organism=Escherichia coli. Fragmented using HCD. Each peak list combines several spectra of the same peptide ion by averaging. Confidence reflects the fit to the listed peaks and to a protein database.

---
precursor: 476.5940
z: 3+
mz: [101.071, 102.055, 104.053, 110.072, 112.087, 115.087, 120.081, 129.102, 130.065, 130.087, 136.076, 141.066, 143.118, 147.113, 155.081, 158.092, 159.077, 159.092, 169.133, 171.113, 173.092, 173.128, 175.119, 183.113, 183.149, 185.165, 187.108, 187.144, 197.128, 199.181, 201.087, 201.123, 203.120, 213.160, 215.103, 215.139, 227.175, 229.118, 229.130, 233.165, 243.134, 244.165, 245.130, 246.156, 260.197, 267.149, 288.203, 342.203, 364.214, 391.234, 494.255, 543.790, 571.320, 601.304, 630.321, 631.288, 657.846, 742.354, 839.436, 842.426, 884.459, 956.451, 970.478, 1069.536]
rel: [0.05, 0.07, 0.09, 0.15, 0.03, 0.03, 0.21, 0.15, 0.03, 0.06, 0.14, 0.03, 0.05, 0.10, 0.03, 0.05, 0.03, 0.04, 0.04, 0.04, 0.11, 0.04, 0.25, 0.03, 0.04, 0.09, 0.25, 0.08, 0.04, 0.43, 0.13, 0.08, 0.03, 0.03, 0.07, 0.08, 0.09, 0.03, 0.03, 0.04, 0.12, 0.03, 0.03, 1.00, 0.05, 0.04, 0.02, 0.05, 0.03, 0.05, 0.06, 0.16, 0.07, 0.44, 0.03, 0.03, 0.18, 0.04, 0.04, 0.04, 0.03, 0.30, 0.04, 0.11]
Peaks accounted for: 175.119 -> y1 +R, 246.156 -> y2 +A, 571.320 -> y5 +PLD, 364.214 -> y6++ +R, 494.255 -> y8++ +ME, 543.790 -> y9++ +V, 601.304 -> y10++ +D, 657.846 -> y11++ +L, 227.175 -> b2 +LL, 342.203 -> b3 +D, 158.092 -> y1-NH3, 229.130 -> y2-NH3, 970.478 -> y8-NH3, 199.181 -> a2, 187.108 -> int. DV-CO, 201.123 -> int. LD-CO, 215.103 -> int. DV, 229.118 -> int. LD, 102.055 -> immonium E, 104.053 -> immonium M, 112.087 -> immonium R-NH3
Matches:
#1 LLDVMERPLDAR (secure, 99%)
Modified residues: none
Chemical formula: C61H106N18O19S
Calculated mass: 1426.7602 Da
Explained intensity: 55%
Backbone bonds with an ion: 8 of 11